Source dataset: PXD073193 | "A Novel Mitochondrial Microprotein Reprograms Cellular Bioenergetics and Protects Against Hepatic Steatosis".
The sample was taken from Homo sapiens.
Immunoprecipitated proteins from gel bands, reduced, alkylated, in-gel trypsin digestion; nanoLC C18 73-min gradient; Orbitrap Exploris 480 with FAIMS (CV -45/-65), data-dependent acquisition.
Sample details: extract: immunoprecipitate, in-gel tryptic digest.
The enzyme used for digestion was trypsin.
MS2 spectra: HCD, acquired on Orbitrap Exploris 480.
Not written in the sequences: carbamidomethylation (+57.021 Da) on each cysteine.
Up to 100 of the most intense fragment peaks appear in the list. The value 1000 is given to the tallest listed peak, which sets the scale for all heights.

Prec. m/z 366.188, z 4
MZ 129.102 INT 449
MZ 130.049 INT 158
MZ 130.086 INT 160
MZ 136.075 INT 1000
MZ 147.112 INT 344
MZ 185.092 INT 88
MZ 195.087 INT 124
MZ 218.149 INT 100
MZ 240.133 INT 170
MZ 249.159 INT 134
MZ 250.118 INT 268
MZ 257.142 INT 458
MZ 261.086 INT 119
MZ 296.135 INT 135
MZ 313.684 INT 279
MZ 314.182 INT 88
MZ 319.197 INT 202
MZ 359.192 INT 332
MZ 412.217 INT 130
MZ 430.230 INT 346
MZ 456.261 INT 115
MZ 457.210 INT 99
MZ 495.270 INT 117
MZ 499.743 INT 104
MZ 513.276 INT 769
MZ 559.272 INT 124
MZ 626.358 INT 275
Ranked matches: {"KETAENYLGHTAK": "almost certain, 99%"}
PTMs: none; Chemical formula: C63H100N18O22; Calculated monoisotopic mass: 1460.7260 Da; Source protein: Stress-70 protein, mitochondrial (HSPA9, P38646); Residues: 175-187; Specificity: one end was not made by the enzyme
Peak labels:
129.102: y1-H2O+
130.086: y1-NH3+
136.075: Imm-Y
147.112: y1+
195.087: internal GH
218.149: y2+
240.133: b2-H2O+
257.142: y5++
296.135: internal GHT
313.684: y6++
319.197: y3+
359.192: b3+
412.217: b4-H2O+
430.230: b4+
456.261: y4+
495.270: y5-H2O+
513.276: y5+
559.272: b5+
626.358: y6+